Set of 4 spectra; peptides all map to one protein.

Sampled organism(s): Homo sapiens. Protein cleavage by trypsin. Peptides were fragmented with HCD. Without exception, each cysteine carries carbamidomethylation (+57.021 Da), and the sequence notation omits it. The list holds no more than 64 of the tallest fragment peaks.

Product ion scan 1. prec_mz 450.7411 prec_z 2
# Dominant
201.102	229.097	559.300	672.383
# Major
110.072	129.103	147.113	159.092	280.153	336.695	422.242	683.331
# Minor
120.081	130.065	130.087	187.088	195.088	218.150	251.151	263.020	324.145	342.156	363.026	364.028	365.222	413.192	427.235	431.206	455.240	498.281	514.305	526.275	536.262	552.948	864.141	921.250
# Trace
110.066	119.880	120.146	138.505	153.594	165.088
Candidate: [Acetyl]-WLHGFAK (prob. 99%)
Peak assignments: 147.113 y1 | 218.150 y2 | 365.222 y3 | 422.242 y4 | 559.300 y5 | 280.153 y5++ | 672.383 y6 | 336.695 y6++ | 229.097 b1 | 536.262 b4 | 683.331 b5 | 129.103 y1-H2O | 130.087 y1-NH3 | 201.102 a1 | 195.088 HG internal | 251.151 LH internal | 342.156 HGF internal | 413.192 HGFA internal | 455.240 LHGF internal | 110.072 imm. H | 120.081 imm. F | 159.092 imm. W

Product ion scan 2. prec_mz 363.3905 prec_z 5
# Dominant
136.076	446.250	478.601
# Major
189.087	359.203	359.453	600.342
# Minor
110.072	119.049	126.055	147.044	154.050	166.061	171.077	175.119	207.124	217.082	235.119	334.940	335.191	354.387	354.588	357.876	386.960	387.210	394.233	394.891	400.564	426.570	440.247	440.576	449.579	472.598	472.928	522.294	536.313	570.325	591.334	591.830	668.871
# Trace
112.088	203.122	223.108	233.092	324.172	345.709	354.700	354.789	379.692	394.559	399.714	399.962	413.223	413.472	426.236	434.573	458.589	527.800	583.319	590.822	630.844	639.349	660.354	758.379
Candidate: YSEPHQQRPPVYRR (prob. 99%)
Peak assignments: 175.119 y1 | 345.709 y5++ | 394.233 y6++ | 536.313 y8++ | 357.876 y8+++ | 600.342 y9++ | 400.564 y9+++ | 668.871 y10++ | 446.250 y10+++ | 478.601 y11+++ | 527.800 y8-NH3++ | 591.830 y9-NH3++ | 660.354 y10-NH3++ | 233.092 b2-H2O | 223.108 a2 | 189.087 SE-CO internal | 207.124 PH-CO internal | 217.082 SE internal | 235.119 PH internal | 413.223 QQR internal | 110.072 imm. H | 112.088 imm. R-NH3 | 136.076 imm. Y

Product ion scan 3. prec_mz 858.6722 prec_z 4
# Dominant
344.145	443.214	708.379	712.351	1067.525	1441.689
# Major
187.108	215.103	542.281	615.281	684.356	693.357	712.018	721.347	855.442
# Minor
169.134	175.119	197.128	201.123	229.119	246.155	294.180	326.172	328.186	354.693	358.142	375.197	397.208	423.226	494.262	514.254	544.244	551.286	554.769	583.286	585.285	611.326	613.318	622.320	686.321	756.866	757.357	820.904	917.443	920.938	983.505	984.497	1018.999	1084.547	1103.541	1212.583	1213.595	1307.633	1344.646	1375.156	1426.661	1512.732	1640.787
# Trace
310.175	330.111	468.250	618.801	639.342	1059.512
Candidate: DVEVVAAPVEAM[Oxidation]APPVEAGAAPMETQFPHVEAR (prob. 99%)
Peak assignments: 175.119 y1 | 246.155 y2 | 375.197 y3 | 611.326 y5 | 708.379 y6 | 354.693 y6++ | 855.442 y7 | 983.505 y8 | 1084.547 y9 | 1213.595 y10 | 1344.646 y11 | 1441.689 y12 | 721.347 y12++ | 1512.732 y13 | 756.866 y13++ | 1640.787 y15 | 820.904 y15++ | 920.938 y17++ | 1018.999 y19++ | 1067.525 y20++ | 712.018 y20+++ | 215.103 b2 | 344.145 b3 | 443.214 b4 | 542.281 b5 | 613.318 b6 | 684.356 b7 | 187.108 a2 | 169.134 PV-CO internal | 197.128 PV internal | 201.123 VE-CO internal | 229.119 VE internal | 294.180 PPV internal | 310.175 VEV-H2O internal | 326.172 PVE internal | 328.186 VEV internal | 358.142 PME internal | 397.208 APVE internal | 423.226 PPVE internal | 494.262 PPVEA internal | 544.244 PVEAM[Oxidation] internal | 551.286 PPVEAG internal | 615.281 PVEAM[Oxidation]A internal | 712.351 y20+++ isotope

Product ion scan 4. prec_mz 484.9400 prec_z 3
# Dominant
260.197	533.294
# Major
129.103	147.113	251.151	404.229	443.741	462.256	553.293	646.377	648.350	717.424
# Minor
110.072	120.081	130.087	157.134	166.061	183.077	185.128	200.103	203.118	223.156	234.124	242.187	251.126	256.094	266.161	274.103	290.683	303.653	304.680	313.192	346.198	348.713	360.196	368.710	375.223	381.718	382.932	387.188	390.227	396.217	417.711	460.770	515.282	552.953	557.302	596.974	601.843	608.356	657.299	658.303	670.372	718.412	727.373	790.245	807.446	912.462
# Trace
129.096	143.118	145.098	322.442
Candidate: LHKSAAQALASDLK (prob. 90%)
Peak assignments: 147.113 y1 | 260.197 y2 | 375.223 y3 | 462.256 y4 | 533.294 y5 | 646.377 y6 | 601.843 y12++ | 670.372 y13++ | 251.151 b2 | 608.356 b6 | 304.680 b6++ | 368.710 b7++ | 807.446 b8 | 404.229 b8++ | 460.770 b9++ | 129.103 y1-H2O | 130.087 y1-NH3 | 242.187 y2-H2O | 515.282 y5-H2O | 360.196 b7-NH3++ | 223.156 a2 | 157.134 AL-CO internal | 185.128 AL internal | 200.103 AQ internal | 256.094 ASD-H2O internal | 266.161 HK internal | 274.103 ASD internal | 387.188 LASD internal | 110.072 imm. H

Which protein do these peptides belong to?
Testis-expressed protein 13A (TEX13A, Q9BXU3).

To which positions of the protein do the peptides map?
WLHGFAK (92-98), LHKSAAQALASDLK (99-112), DVEVVAAPVEAMAPPVEAGAAPMETQFPHVEAR (199-231), YSEPHQQRPPVYRR (363-376).

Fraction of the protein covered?
68/409 residues (17%).